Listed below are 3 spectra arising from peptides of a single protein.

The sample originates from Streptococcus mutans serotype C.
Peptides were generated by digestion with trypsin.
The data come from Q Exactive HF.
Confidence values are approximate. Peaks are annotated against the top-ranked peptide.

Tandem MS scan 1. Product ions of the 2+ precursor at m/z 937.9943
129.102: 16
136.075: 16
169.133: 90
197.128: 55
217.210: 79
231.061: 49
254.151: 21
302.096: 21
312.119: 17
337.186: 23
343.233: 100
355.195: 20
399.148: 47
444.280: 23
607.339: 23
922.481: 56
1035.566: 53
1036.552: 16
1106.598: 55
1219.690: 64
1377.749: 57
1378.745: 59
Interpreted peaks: 129.102 = y1-H2O, 136.075 = imm(Y), 169.133 = int PV-CO, 197.128 = int PV, 231.061 = b2, 302.096 = b3, 343.233 = y3, 355.195 = int PVGT, 399.148 = b4, 444.280 = y4, 607.339 = y5, 922.481 = y8, 1035.566 = y9, 1106.598 = y10, 1219.690 = y11, 1377.749 = y13, 1378.745 = y13 iso1
Leading candidate: DDAPVGTLAIDSIYTPVK
Confidence: very strong, 99%

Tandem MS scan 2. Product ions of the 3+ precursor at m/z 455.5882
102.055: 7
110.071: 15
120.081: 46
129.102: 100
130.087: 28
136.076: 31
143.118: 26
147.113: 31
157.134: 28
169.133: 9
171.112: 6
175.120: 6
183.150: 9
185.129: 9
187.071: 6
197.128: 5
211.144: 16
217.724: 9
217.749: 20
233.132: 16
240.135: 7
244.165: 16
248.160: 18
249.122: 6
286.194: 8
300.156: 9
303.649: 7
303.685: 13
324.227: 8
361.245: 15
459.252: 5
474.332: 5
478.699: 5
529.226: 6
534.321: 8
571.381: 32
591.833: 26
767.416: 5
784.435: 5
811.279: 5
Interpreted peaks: 102.055 = imm(E), 120.081 = imm(F), 129.102 = y1-H2O, 130.087 = y1-NH3, 147.113 = y1, 197.128 = b2-CH4SO, 233.132 = a2, 248.160 = y2, 286.194 = y5(2+), 324.227 = int PII, 361.245 = y3, 474.332 = y4, 571.381 = y5
Leading candidate: M[+15.9949]IEFEKPIITK
Confidence: very strong, 99%

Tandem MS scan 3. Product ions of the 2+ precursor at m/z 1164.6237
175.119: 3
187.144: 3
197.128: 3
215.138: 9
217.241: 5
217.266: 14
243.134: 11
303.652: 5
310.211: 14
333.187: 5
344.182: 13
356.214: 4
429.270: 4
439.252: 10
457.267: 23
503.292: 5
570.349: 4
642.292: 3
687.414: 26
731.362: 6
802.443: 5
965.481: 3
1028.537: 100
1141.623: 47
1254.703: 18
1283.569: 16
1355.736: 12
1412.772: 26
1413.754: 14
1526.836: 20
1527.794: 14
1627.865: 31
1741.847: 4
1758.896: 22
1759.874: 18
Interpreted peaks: 175.119 = y1, 187.144 = a2, 197.128 = b2-H2O, 215.138 = b2, 243.134 = int IE, 310.211 = b3-H2O, 333.187 = y3, 344.182 = int TIE, 429.270 = a4, 439.252 = b4-H2O, 457.267 = b4, 503.292 = y5, 570.349 = b5, 687.414 = y7, 802.443 = b7, 1028.537 = y10, 1141.623 = y11, 1254.703 = y12, 1412.772 = y14, 1627.865 = y16, 1758.896 = y17
Leading candidate: LTIEIMTNGTIIPEDALGLSAR
Confidence: very strong, 99%

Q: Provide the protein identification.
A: DNA-directed RNA polymerase subunit alpha (rpoA, Q8DS36).

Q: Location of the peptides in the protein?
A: MIEFEKPIITK (1-11), DDAPVGTLAIDSIYTPVK (155-172), LTIEIMTNGTIIPEDALGLSAR (192-213).

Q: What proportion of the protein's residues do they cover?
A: 51 of the 312 residues, or 16%.